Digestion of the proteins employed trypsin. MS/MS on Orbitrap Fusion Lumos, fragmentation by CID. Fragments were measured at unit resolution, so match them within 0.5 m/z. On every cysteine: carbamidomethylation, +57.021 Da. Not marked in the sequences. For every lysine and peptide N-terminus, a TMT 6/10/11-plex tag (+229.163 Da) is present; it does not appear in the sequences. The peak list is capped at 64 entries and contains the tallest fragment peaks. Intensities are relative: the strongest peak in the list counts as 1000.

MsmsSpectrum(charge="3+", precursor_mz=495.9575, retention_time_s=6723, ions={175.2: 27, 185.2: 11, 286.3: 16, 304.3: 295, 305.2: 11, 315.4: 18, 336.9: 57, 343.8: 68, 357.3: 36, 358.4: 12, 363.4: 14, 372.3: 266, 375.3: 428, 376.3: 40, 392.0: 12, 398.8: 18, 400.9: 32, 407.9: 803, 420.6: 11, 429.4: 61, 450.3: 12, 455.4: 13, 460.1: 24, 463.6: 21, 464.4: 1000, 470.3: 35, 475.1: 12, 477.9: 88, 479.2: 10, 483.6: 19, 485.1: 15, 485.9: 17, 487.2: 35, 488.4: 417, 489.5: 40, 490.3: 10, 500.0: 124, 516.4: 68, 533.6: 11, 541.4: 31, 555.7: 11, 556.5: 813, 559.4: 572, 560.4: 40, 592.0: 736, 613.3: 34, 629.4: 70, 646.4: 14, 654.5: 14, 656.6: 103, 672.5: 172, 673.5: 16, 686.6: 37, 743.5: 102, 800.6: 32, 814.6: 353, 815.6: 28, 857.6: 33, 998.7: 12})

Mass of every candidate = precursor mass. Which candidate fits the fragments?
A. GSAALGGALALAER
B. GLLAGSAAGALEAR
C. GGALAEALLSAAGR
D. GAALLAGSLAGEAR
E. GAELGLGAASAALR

Option A, GSAALGGALALAER. Count of matched b and y ions: 20 for A, 7 for B, 2 for C, 4 for D and 4 for E.

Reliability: high
Labelled peaks: 464.4 = b9 2+; 556.5 = b11 2+; 407.9 = b8 2+; 592.0 = b12 2+; 559.4 = y5; 375.3 = y3; 488.4 = y4; 814.6 = b8; 304.3 = y2; 372.3 = y7 2+ or b7 2+; 672.5 = y6; 500.0 = b10 2+; 656.6 = b13 2+; 743.5 = y7 or b7; 629.4 = b5; 516.4 = b4; 429.4 = y9 2+; 336.9 = y6 2+; 376.3 = y3 13C; 489.5 = y4 13C; 560.4 = y5 13C; 686.6 = b6; 470.3 = y4-H2O; 857.6 = y9; 400.9 = y8 2+; 800.6 = y8; 541.4 = y5-H2O; 815.6 = b8 13C; 175.2 = y1; 673.5 = y6 13C; 998.7 = b10